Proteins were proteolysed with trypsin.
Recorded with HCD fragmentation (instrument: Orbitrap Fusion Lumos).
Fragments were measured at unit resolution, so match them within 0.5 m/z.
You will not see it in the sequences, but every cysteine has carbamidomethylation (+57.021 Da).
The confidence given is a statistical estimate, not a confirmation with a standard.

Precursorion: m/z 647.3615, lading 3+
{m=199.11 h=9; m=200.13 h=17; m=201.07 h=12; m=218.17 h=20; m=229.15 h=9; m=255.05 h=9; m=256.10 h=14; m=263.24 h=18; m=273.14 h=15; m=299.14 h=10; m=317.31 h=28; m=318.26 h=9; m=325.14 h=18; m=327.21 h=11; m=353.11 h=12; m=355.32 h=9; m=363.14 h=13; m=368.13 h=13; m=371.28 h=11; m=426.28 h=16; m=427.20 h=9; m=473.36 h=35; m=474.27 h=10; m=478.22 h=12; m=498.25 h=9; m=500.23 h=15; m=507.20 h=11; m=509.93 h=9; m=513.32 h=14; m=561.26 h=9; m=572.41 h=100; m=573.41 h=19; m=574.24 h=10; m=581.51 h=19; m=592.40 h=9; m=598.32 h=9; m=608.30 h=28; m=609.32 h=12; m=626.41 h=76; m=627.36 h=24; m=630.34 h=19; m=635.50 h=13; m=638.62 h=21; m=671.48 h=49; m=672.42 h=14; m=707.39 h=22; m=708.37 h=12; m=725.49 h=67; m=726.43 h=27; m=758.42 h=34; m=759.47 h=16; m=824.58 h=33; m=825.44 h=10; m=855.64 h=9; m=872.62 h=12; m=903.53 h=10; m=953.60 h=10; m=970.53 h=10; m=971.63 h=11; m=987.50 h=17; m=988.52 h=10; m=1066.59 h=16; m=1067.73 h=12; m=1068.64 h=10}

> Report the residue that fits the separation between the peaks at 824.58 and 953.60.
The interval measures 129.02 and matches glutamate (E), residue mass 129.04.

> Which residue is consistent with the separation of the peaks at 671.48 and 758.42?
Delta = 86.94; match: serine (S) (residue mass 87.03).

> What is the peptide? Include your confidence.
TPVQSLVVEDNSVVGVVAK (secure, 99%)

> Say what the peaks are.
m/z 218.17: y2
m/z 317.31: y3
m/z 473.36: y5
m/z 572.41: y6
m/z 671.48: y7
m/z 758.42: y8
m/z 872.62: y9
m/z 987.50: y10
m/z 199.11: b2
m/z 426.28: b4
m/z 513.32: b5
m/z 626.41: b6
m/z 725.49: b7
m/z 824.58: b8
m/z 953.60: b9
m/z 635.50: b12++
m/z 200.13: y2-H2O
m/z 608.30: y12++ or b6-H2O
m/z 474.27: y5 isotope
m/z 573.41: y6 isotope
m/z 627.36: b6 isotope
m/z 672.42: y7 isotope
m/z 726.43: b7 isotope
m/z 759.47: y8 isotope
m/z 825.44: b8 isotope
m/z 988.52: y10 isotope

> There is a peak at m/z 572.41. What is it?
m/z 572.41 is labelled y6, which refers to the last 6 residues (VGVVAK), charge 1+.

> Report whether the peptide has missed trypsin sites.
Zero.

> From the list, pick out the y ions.
y2, y3, y5, y6, y7, y8, y9 and y10.